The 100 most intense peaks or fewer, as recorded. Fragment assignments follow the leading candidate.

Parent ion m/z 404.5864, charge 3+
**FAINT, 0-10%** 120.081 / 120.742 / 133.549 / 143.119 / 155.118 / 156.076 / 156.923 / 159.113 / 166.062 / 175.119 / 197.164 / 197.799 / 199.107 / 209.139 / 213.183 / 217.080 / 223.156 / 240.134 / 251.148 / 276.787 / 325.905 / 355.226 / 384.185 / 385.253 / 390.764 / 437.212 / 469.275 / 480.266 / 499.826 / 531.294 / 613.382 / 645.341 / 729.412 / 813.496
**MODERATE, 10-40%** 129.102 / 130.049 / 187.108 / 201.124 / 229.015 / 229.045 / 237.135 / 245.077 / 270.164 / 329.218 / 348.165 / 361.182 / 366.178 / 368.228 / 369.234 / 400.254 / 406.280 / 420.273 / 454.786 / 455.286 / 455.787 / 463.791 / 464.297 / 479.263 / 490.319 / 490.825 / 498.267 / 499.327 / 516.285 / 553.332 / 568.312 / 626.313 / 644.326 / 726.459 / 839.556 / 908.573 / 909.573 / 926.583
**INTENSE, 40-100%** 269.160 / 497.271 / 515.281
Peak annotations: 187.11 [y2], 613.38 [b5], 726.46 [b6], 839.56 [b7], 420.27 [b7^2], 926.58 [b8], 463.79 [b8^2], 355.23 [b6-NH3^2], 908.57 [b8-H2O], 454.79 [b8-H2O^2], 455.29 [b8-H2O^2 13C], 455.79 [b8-H2O^2 13C2], 464.30 [b8^2 13C], 909.57 [b8-H2O 13C]
Proposed peptide: KLRQSLLSVAP, 90%
Modifications: none; Theoretical neutral mass: 1210.7398 Da; Precursor mass error: -2.0 ppm; Bonds covered: 5 of 10; Protein match: 4-aminobutyrate aminotransferase, mitochondrial (ABAT, P80404); Residues: 142-152
Looks chimeric with: KSLADEAEVHL, 3+, precursor 404.55. Ions: 269.16 [y2], 329.22 [b3], 368.23 [y3], 400.25 [b4], 497.27 [y4], 515.28 [b5], 568.31 [y5], 644.33 [b6]

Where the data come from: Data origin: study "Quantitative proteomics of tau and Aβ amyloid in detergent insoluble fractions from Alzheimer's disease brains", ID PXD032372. Biological source: Homo sapiens. The proteins underwent Lys-N digestion. The spectra come from Orbitrap Eclipse, and fragmentation was by HCD.